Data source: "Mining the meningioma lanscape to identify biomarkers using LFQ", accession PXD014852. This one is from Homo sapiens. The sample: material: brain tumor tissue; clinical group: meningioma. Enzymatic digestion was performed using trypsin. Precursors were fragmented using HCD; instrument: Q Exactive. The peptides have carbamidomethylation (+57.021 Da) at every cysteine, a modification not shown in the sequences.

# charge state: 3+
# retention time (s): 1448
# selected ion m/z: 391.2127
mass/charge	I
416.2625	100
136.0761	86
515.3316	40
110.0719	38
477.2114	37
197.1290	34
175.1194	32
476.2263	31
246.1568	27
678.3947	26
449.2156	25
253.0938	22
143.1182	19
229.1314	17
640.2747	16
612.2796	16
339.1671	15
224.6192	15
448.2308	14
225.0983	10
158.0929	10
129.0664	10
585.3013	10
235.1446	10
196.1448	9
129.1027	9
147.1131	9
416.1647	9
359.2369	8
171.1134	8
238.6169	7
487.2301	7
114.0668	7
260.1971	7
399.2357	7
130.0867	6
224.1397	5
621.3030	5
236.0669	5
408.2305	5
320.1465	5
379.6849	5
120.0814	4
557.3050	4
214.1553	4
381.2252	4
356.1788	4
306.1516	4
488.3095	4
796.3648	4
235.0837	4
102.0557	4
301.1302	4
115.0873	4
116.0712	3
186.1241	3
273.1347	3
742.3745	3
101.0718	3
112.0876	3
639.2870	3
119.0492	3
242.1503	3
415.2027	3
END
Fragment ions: a1 at 101.0718 | immonium H at 110.0719 | immonium R-NH3 at 112.0876 | immonium Y at 136.0761 | internal-GI-CO at 143.1182 | y1-NH3 at 158.0929 | internal-GI at 171.1134 | y1 at 175.1194 | a2 at 214.1553 | b2-H2O at 224.1397 | internal-DH-CO at 225.0983 | y2-NH3 at 229.1314 | b4-H2O²⁺ at 238.6169 | b2 at 242.1503 | y2 at 246.1568 | internal-DH at 253.0938 | internal-HY-CO at 273.1347 | internal-HY at 301.1302 | b5-H2O²⁺ at 320.1465 | b3-H2O at 339.1671 | y3 at 359.2369 | y4-NH3 at 399.2357 | y7²⁺ at 408.2305 | y4 at 416.2625 | b4-H2O at 476.2263 | b4-NH3 at 477.2114 | y5 at 515.3316 | b5-H2O at 639.2870 | b5-NH3 at 640.2747 | y6 at 678.3947 | b7-NH3 at 796.3648
Putative IDs:
#1 QIDHYVGIAR (high)
PTMs: none
Formula: C52H82N16O15
Explained intensity: 70%
Bonds covered: 8 of 9
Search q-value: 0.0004
Organism: Homo sapiens